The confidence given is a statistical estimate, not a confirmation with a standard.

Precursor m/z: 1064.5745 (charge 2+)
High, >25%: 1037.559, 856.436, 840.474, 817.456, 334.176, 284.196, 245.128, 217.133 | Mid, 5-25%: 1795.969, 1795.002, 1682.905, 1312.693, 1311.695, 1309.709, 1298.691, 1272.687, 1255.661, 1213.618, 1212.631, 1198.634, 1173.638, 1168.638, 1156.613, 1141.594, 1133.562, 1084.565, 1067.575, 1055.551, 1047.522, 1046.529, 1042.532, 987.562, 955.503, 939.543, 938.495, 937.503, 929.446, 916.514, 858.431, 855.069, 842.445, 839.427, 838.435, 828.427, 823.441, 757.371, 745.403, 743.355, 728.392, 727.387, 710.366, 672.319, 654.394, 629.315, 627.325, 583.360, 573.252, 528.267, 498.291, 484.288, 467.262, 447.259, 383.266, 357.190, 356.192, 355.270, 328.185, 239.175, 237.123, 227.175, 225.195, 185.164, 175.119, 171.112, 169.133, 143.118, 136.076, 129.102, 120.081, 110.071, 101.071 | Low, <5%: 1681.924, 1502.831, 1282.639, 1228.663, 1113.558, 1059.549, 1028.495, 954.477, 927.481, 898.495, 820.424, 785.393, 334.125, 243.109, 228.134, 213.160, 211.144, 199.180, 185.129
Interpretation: VALVDETQVWAVKQNLPFA, 0.99
Molecular formula: C99H154N24O28
Monoisotopic mass: 2127.1364 Da
Share of listed intensity explained: 59%
Cleavages seen: 14 of 18
Protein match: Large ribosomal subunit protein bL35 (rpmI, B2ULJ0)
Residues: 51-69
Observed mass: 2127.134 Da
Order not shown by the fragments: V1-A2, K13-N15, F18-A19
Matched peaks: 334.176 = y3, 245.128 = internal PF, 217.133 = internal PF-CO, 284.196 = b3, 817.456 = y7, 856.436 = b8, 1173.638 = y10, 955.503 = b9, 171.112 = b2, 484.288 = internal KQNL, 987.562 = y9, 237.123 = y2, 1212.631 = b11, 120.081 = immonium F, 838.435 = b8-H2O, 728.392 = b7, 710.366 = b7-H2O, 1795.002 = b16, 916.514 = y8, 1141.594 = b10, 937.503 = b9-H2O, 938.495 = b9-NH3, 1272.687 = y11, 447.259 = y4, 1156.613 = y10-NH3, 355.270 = a4, 357.190 = internal VWA, 1055.551 = precursor-H2O 2+, 1312.693 = b12 13C, 1311.695 = b12, 328.185 = internal LVD, 185.164 = internal LV-CO, 383.266 = b4, 839.427 = b8-NH3, 356.192 = internal QNL, 143.118 = a2, 498.291 = b5, 1255.661 = y11-NH3, 101.071 = immonium Q, 627.325 = b6, 211.144 = internal LP, 213.160 = internal LV, 1681.924 = b15, 228.134 = internal QV, 185.129 = internal AL, 243.109 = internal QN

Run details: The sample was obtained from Akkermansia muciniphila ATCC BAA-835. The sample: strain: MucT (ATCC BAA-835); material: cells; medium: basal medium; treatment: vehicle control; time: 21 h. Enzymatic digestion was performed using trypsin. Mass spectrometer Orbitrap Exploris 480, fragmentation HCD.